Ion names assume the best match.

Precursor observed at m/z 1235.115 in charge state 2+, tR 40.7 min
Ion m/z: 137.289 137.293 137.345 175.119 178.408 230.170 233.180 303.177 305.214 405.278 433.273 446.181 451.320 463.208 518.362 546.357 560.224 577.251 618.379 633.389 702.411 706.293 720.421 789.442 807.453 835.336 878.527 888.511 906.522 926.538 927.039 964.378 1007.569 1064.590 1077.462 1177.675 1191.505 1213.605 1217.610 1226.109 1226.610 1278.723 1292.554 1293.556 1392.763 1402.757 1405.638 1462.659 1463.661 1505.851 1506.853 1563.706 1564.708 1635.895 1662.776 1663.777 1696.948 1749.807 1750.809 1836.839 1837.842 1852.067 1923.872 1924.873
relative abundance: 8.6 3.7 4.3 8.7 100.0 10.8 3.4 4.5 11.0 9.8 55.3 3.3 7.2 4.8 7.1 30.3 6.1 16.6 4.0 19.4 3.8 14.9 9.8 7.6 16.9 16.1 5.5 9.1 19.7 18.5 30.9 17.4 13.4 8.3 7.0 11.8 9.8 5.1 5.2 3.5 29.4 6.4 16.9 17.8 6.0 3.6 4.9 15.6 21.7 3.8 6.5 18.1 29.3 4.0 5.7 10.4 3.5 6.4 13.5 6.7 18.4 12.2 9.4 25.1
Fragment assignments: 175.119: y1+; 303.177: y2+; 463.208: y3+; 577.251: y4+; 706.293: y5+; 835.336: y6+; 964.378: y7+; 1077.462: y8+; 1191.505: y9+; 1292.554: y10+; 1405.638: y11+; 1462.659: y12+; 1563.706: y13+; 1662.776: y14+; 1749.807: y15+; 1836.839: y16+; 1923.872: y17+; 433.273: b1+; 546.357: b2+; 633.389: b3+; 720.421: b4+; 807.453: b5+; 906.522: b6+; 1007.569: b7+; 1064.590: b8+; 1177.675: b9+; 1278.723: b10+; 1392.763: b11+; 1505.851: b12+; 446.181: y3-NH3+; 560.224: y4-NH3+; 702.411: b4-H2O+; 789.442: b5-H2O+; 888.511: b6-H2O+; 405.278: a1+; 518.362: a2+; 878.527: a6+; 1226.109: prec-H2O++; 1226.610: prec-NH3++; 305.214: whole tag; 1293.556: y10+ 13C; 1463.661: y12+ 13C; 1506.853: b12+ 13C; 1564.708: y13+ 13C; 1663.777: y14+ 13C
Suggested sequence: (tmtpro)-QLSSSVTGLTNIEEENC(cam)QR (very strong, 99%)
Modifications: a TMTpro tag on the N-terminus and carbamidomethylation on C17
Elemental formula: C94[13C]7H170N28[15N]2O39S
Share of listed intensity explained: 67%
Bond coverage: 18 of 18
Protein: Ras GTPase-activating-like protein IQGAP1 (IQGAP1, P46940)
Residues: 478-496
Taxon: Homo sapiens
Order not shown by the fragments: none

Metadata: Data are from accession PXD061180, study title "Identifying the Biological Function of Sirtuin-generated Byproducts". The sample under study is from Homo sapiens. Experimental condition: strain: HCT116; material: cell lysate; extract: soluble fraction after 48-58 °C heat gradient; multiplexed treatments: water control, O-acetyl-ADP-ribose, ADP-ribose, nicotinamide, NAD, AMP (1 mM each). Protein cleavage by trypsin. Spectra were recorded on Orbitrap Fusion Lumos using HCD fragmentation.